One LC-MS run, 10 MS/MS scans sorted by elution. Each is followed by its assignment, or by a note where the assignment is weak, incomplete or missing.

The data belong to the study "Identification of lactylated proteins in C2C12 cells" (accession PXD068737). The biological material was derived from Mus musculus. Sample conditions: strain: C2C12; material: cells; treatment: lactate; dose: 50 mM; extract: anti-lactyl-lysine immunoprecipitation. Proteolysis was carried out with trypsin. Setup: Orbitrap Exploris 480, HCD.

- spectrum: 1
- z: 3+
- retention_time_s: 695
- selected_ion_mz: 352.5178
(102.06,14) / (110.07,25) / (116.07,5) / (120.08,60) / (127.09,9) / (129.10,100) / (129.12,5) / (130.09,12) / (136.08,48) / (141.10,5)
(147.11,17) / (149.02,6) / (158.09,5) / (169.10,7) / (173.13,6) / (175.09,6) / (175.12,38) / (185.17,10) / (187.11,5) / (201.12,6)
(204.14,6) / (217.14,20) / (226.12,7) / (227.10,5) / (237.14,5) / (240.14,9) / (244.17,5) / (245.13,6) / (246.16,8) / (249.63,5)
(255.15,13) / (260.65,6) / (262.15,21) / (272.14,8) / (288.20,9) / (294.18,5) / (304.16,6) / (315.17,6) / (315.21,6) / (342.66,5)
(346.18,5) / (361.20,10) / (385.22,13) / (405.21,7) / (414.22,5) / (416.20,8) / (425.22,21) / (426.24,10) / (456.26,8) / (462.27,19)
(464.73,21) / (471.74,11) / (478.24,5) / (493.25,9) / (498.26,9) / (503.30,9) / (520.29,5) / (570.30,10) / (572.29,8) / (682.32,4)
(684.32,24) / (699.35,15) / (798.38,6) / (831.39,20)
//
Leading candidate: QKPEFYSR with an M+1 precursor
P(correct): 0.99
Next best: none close
Peak labels: 175.12 [y1] | 262.15 [y2] | 425.22 [y3] | 572.29 [y4] | 798.38 [y6] | 158.09 [y1-NH3] | 240.14 [b2-NH3] | 120.08 [b2-H2O++] | 169.10 [b3-NH3++] | 346.18 [precursor-H2O+++] | 102.06 [Imm-E] | 129.12 [Imm-R] | 136.08 [Imm-Y]

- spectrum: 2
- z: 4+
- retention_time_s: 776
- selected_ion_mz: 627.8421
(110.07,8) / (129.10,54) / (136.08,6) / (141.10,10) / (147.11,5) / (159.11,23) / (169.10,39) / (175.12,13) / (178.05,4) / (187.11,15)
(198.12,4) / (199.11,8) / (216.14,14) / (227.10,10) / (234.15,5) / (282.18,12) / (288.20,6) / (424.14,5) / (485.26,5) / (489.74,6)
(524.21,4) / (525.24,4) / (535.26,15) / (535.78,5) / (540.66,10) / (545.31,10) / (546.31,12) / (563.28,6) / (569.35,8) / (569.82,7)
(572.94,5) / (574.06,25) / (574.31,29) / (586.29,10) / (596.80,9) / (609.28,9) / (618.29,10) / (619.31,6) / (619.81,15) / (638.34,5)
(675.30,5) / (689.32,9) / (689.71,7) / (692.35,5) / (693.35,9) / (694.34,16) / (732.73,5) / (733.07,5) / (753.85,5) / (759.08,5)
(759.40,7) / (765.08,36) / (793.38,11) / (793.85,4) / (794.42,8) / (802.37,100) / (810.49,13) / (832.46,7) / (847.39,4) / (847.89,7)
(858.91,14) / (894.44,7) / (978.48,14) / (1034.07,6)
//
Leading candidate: SKPEN[Deamidated]SSSAPTGVKPVRPGAAAALSK
P(correct): 0.70
Next best: anything else (0.30)
Peak labels: 147.11 [y1] | 234.15 [y2] | 569.35 [y12++] | 810.49 [y17++] | 540.66 [y17+++] | 1034.07 [y22++] | 689.71 [y22+++] | 732.73 [y23+++] | 765.08 [y24+++] | 574.06 [y24++++] | 216.14 [b2] | 759.08 [b24+++] | 129.10 [y1-H2O] | 198.12 [b2-H2O] | 199.11 [b2-NH3] | 574.31 [y24++++ iso1]

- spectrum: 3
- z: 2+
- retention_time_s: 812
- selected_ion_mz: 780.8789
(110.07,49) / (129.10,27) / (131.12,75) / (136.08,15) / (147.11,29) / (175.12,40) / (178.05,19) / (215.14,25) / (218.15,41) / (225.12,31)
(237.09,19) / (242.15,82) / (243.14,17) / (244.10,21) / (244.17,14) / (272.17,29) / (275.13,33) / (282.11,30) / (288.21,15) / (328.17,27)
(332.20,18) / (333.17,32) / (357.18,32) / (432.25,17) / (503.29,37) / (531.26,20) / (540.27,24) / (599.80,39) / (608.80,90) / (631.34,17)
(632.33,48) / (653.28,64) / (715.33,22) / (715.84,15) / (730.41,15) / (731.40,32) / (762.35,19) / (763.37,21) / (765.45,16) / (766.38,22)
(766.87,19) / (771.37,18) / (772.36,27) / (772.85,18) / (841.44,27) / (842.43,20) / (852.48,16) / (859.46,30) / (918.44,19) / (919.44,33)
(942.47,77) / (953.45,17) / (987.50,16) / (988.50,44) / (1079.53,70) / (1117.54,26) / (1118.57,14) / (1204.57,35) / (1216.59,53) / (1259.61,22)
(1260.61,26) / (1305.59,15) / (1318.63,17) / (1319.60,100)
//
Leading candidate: LQDSEEQVEAVN[Deamidated]AK
P(correct): 0.95
Next best: none close
Peak labels: 147.11 [y1] | 218.15 [y2] | 333.17 [y3] | 432.25 [y4] | 503.29 [y5] | 632.33 [y6] | 731.40 [y7] | 859.46 [y8] | 988.50 [y9] | 1117.54 [y10] | 1204.57 [y11] | 1319.60 [y12] | 242.15 [b2] | 357.18 [b3] | 129.10 [y1-H2O] | 841.44 [y8-H2O] | 842.43 [y8-NH3] | 715.33 [y13-H2O++] | 225.12 [b2-NH3] | 772.36 [precursor-NH3++]

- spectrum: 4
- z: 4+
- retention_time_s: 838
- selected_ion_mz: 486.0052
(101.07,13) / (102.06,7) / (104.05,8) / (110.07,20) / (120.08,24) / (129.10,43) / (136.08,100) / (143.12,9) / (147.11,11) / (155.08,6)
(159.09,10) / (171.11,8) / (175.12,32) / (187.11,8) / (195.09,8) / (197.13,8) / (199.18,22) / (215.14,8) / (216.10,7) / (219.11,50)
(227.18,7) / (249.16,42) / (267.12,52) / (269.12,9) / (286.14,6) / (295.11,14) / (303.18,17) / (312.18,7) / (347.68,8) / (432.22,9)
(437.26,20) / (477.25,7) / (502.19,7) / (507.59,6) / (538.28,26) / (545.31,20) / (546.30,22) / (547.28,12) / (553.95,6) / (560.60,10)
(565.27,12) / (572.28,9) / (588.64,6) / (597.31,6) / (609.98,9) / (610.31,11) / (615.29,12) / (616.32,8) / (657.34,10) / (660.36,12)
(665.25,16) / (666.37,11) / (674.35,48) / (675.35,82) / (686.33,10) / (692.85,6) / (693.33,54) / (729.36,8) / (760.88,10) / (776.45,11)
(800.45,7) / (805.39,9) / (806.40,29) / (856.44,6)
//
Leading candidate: LLGHHVN[Deamidated]GM[Oxidation]WLKPEHR
P(correct): 0.40
Next best: anything else (0.60)
Peak labels: 175.12 [y1] | 312.18 [y2] | 538.28 [y4] | 666.37 [y5] | 760.88 [y12++] | 507.59 [y12+++] | 572.28 [y14+++] | 609.98 [y15+++] | 227.18 [b2] | 199.18 [a2] | 102.06 [Imm-E] | 104.05 [Imm-M] | 110.07 [Imm-H] | 159.09 [Imm-W] | 610.31 [y15+++ iso1]

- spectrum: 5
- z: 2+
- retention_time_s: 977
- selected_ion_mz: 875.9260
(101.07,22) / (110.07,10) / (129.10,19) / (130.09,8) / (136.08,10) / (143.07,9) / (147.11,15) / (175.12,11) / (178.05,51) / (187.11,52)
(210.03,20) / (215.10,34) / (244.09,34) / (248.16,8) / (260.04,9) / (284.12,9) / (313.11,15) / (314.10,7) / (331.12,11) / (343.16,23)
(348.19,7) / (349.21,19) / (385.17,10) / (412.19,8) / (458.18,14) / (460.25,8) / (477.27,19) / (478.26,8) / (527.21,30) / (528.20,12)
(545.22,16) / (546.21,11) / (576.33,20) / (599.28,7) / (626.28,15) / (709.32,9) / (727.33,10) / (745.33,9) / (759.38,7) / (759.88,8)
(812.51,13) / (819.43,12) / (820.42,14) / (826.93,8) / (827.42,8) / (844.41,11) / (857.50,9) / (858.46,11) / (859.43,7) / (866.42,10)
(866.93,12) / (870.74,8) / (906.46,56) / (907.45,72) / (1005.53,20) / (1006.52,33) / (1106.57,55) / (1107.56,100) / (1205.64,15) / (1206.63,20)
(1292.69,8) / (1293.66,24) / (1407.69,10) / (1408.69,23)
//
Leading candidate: DVQDSVTVSN[Deamidated]EVQTTK
P(correct): 0.85
Next best: anything else (0.15)
Peak labels: 147.11 [y1] | 248.16 [y2] | 349.21 [y3] | 477.27 [y4] | 576.33 [y5] | 820.42 [y7] | 907.45 [y8] | 1006.52 [y9] | 1107.56 [y10] | 1206.63 [y11] | 1293.66 [y12] | 1408.69 [y13] | 215.10 [b2] | 343.16 [b3] | 458.18 [b4] | 545.22 [b5] | 745.33 [b7] | 844.41 [b8] | 129.10 [y1-H2O] | 130.09 [y1-NH3] | 759.88 [y14-H2O++] | 527.21 [b5-H2O] | 528.20 [b5-NH3] | 626.28 [b6-H2O] | 727.33 [b7-H2O] | 187.11 [a2] | 866.93 [precursor-H2O++] | 244.09 [internal QD] | 101.07 [Imm-Q]

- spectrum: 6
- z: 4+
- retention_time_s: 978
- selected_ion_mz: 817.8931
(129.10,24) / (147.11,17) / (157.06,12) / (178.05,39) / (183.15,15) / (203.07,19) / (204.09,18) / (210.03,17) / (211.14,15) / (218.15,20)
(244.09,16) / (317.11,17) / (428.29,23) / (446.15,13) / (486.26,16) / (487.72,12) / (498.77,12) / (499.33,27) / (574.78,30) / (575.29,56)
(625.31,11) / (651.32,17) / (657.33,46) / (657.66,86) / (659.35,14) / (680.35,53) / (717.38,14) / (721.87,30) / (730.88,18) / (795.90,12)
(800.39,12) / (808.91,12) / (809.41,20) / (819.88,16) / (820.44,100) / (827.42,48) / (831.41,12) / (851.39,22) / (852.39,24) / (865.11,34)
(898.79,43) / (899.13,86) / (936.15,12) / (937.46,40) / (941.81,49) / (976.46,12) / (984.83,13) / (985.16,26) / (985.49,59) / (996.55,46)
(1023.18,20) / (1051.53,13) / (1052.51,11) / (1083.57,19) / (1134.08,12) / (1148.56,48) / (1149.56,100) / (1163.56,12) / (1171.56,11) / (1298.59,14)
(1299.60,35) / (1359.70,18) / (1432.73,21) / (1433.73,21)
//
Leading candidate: SDNEETLGRPAQ[Deamidated]PPNAGESPHSPGVEDAPIAK
P(correct): 0.60
Next best: SDNEETLGRPAQPPN[Deamidated]AGESPHSPGVEDAPIAK (0.15); SDNEETLGRPAQPPNAGESPHSPGVEDAPIAK with an M+1 precursor (0.15)
Peak labels (top candidate): 147.11 [y1] | 218.15 [y2] | 428.29 [y4] | 499.33 [y5] | 996.55 [y10] | 498.77 [y10++] | 1083.57 [y11] | 659.35 [y13++] | 795.90 [y16++] | 831.41 [y17++] | 985.49 [y20++] | 657.33 [y20+++] | 1134.08 [y23++] | 827.42 [y25+++] | 865.11 [y26+++] | 898.79 [y27+++] | 941.81 [y28+++] | 984.83 [y29+++] | 203.07 [b2] | 317.11 [b3] | 446.15 [b4] | 1299.60 [b12] | 976.46 [b19++] | 129.10 [y1-H2O] | 657.66 [y20+++ iso1] | 899.13 [y27+++ iso1] | 985.16 [y29+++ iso1]

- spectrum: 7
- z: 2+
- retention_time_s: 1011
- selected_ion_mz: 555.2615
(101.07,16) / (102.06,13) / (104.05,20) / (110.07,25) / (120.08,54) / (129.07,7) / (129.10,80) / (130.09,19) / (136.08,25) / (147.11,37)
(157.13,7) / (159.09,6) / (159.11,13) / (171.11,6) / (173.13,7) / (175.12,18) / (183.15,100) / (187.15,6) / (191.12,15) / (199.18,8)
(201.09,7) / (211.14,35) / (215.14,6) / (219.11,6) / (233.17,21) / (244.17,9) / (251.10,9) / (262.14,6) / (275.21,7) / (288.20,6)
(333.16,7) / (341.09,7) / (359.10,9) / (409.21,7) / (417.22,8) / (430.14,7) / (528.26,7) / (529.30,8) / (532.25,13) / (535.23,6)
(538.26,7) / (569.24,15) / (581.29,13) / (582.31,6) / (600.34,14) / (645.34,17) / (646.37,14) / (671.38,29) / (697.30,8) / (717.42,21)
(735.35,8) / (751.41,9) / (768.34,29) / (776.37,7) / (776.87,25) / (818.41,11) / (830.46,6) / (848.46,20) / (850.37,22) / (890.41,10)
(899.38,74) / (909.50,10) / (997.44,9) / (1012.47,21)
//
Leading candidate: PIMAQC[Carbamidomethyl]FDK
P(correct): 0.99
Next best: none close
Peak labels: 147.11 [y1] | 262.14 [y2] | 409.21 [y3] | 569.24 [y4] | 697.30 [y5] | 768.34 [y6] | 899.38 [y7] | 1012.47 [y8] | 211.14 [b2] | 129.10 [y1-H2O] | 130.09 [y1-NH3] | 183.15 [a2] | 101.07 [Imm-Q] | 104.05 [Imm-M] | 120.08 [Imm-F]

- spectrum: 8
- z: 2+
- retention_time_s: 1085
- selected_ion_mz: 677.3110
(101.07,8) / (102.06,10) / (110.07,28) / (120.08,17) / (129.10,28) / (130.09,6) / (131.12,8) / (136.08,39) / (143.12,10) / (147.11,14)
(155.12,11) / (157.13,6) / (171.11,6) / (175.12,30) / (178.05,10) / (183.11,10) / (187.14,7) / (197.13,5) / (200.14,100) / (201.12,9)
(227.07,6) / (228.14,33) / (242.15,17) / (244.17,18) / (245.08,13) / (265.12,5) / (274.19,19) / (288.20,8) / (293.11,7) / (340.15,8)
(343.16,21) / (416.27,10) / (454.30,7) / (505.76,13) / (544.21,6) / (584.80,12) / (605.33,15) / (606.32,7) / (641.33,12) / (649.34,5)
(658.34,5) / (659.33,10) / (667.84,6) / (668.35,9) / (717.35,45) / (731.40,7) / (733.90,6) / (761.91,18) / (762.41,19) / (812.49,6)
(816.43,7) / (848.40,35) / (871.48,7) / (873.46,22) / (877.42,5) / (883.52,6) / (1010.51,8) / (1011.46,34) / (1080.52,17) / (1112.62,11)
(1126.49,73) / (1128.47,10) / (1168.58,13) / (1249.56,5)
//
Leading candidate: NIDYMGEDQLR
P(correct): 0.99
Next best: none close
Peak labels: 175.12 [y1] | 288.20 [y2] | 416.27 [y3] | 717.35 [y6] | 848.40 [y7] | 1011.46 [y8] | 1126.49 [y9] | 228.14 [b2] | 343.16 [b3] | 200.14 [a2] | 227.07 [internal ED-H2O] | 242.15 [internal QL] | 245.08 [internal ED] | 101.07 [Imm-Q] | 102.06 [Imm-E] | 136.08 [Imm-Y]

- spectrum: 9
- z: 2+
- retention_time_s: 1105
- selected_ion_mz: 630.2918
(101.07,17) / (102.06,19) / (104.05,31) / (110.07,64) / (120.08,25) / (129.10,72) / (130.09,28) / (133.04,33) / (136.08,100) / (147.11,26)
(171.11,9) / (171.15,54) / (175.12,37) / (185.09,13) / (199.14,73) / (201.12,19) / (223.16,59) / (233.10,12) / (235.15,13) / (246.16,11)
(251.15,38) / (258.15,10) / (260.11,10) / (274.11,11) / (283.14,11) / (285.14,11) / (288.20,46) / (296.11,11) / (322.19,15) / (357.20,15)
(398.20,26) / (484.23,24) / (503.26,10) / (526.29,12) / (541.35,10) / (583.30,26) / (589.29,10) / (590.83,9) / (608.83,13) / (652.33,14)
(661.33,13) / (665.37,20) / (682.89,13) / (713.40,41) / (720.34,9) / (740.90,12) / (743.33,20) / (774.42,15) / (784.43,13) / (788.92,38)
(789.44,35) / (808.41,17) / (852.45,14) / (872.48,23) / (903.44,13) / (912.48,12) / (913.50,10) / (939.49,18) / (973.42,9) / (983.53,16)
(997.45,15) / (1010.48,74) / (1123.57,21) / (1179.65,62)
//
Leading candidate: VYNYMN[Deamidated]AVER
P(correct): 0.45
Next best: anything else (0.55)
Peak labels: 175.12 [y1] | 589.29 [y5] | 720.34 [y6] | 997.45 [y8] | 235.15 [a2] | 102.06 [Imm-E] | 104.05 [Imm-M] | 136.08 [Imm-Y]

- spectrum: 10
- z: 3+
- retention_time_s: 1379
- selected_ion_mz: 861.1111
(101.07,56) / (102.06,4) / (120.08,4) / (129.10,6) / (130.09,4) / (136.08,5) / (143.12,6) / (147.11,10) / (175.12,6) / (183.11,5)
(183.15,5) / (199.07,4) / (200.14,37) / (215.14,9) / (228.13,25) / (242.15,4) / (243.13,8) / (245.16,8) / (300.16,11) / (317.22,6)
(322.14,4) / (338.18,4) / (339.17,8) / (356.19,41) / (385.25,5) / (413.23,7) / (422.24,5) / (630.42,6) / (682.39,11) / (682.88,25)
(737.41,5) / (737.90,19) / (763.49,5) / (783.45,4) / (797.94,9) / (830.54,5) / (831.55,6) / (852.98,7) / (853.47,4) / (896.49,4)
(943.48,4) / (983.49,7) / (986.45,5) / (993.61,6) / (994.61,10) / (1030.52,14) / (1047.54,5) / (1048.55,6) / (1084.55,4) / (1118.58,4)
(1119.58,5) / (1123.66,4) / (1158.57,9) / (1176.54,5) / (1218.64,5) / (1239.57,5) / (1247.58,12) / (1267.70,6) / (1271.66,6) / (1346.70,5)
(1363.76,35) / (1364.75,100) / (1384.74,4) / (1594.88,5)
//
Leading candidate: LEGIENDSQPILLQSC[Carbamidomethyl]TGLVTHR with an M+1 precursor
P(correct): 0.99
Next best: none close
Peak labels: 175.12 [y1] | 413.23 [y3] | 783.45 [y7] | 943.48 [y8] | 1030.52 [y9] | 1158.57 [y10] | 1271.66 [y11] | 1384.74 [y12] | 1594.88 [y14] | 797.94 [y14++] | 1084.55 [y19++] | 243.13 [b2] | 300.16 [b3] | 986.45 [b9] | 896.49 [y16-H2O++] | 215.14 [a2] | 101.07 [Imm-Q] | 102.06 [Imm-E]